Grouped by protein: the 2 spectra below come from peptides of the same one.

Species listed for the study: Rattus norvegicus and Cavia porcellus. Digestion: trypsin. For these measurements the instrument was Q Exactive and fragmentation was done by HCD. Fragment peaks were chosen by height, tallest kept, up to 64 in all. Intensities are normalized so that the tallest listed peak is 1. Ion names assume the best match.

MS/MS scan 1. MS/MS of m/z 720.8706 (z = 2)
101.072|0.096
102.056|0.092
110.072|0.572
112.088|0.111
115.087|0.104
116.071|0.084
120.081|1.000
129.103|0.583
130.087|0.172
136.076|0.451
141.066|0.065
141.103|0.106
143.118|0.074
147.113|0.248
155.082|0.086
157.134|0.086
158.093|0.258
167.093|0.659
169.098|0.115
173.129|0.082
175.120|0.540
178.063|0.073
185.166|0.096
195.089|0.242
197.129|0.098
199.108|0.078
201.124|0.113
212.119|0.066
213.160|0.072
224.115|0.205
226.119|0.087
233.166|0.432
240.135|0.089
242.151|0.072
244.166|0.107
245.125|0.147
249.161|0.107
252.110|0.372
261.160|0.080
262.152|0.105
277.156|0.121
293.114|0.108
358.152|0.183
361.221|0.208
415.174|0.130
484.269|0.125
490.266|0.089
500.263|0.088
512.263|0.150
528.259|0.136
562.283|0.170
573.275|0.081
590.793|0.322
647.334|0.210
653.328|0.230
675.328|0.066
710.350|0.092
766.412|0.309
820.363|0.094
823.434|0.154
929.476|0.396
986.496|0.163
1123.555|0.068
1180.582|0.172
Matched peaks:
- y1 +R, 175.120
- y2 +S, 262.152
- y3 +V, 361.221
- y4 +E, 490.266
- y5 +Y, 653.328
- y6 +L, 766.412
- y7 +Y, 929.476
- y8 +H[Carbamidomethyl], 1123.555
- y8 2+, 562.283
- y9 +G, 1180.582
- y9 2+, 590.793
- y10 2+ +I, 647.334
- b2 +FI, 261.160
- b4 +GH[Carbamidomethyl], 512.263
- b5 +Y, 675.328
- y1-NH3, 158.093
- y2-NH3, 245.125
- a2, 233.166
- a4, 484.269
- int. GH[Carbamidomethyl]-CO, 224.115
- int. YL-CO, 249.161
- int. GH[Carbamidomethyl], 252.110
- int. YL, 277.156
- int. YE, 293.114
- int. H[Carbamidomethyl]Y, 358.152
- int. GH[Carbamidomethyl]Y, 415.174
- int. IGH[Carbamidomethyl]Y, 528.259
- imm. E, 102.056
- imm. H, 110.072
- imm. R-NH3, 112.088
- imm. F, 120.081
- imm. Y, 136.076
Leading candidate: FIGH[Carbamidomethyl]YLYEVSR [90%]

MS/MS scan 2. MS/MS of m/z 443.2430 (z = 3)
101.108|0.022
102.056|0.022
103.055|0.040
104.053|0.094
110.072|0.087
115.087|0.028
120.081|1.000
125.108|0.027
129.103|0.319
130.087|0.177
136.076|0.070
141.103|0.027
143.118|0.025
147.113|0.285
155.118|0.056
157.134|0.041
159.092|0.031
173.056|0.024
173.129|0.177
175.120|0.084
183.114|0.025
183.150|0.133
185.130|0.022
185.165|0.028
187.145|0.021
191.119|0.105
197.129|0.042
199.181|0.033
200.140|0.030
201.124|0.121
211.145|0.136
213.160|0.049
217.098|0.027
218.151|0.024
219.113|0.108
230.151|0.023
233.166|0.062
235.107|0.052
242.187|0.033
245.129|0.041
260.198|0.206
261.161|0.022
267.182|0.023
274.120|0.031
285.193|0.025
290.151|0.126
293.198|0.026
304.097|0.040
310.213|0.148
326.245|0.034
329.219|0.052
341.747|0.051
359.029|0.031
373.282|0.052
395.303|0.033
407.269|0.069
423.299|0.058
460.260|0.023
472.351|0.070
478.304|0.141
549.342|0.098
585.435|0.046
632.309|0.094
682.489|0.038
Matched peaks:
- y1 +K, 147.113
- y2 +L, 260.198
- y3 +F, 407.269
- y4 +A, 478.304
- y5 +A, 549.342
- b2 +KT, 230.151
- b3 +V, 329.219
- b4 +M, 460.260
- b6 +GD, 632.309
- y1-H2O, 129.103
- y1-NH3, 130.087
- y2-H2O, 242.187
- a1, 101.108
- int. GD, 173.056
- int. TV-CO, 173.129
- int. TV-H2O, 183.114
- int. FA-CO, 191.119
- int. TV, 201.124
- int. FA, 219.113
- int. FL-CO, 233.166
- int. FL, 261.161
- int. FAA, 290.151
- int. MGD, 304.097
- imm. M, 104.053
- imm. F, 120.081
Leading candidate: KTVMGDFAAFLK [99%]

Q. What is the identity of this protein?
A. Albumin (ALB, Q6WDN9, Cavia porcellus).

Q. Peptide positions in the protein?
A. FIGHYLYEVSR (158-168), KTVMGDFAAFLK (569-580).

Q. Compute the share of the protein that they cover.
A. Sequence coverage: 23/608 residues, 4%.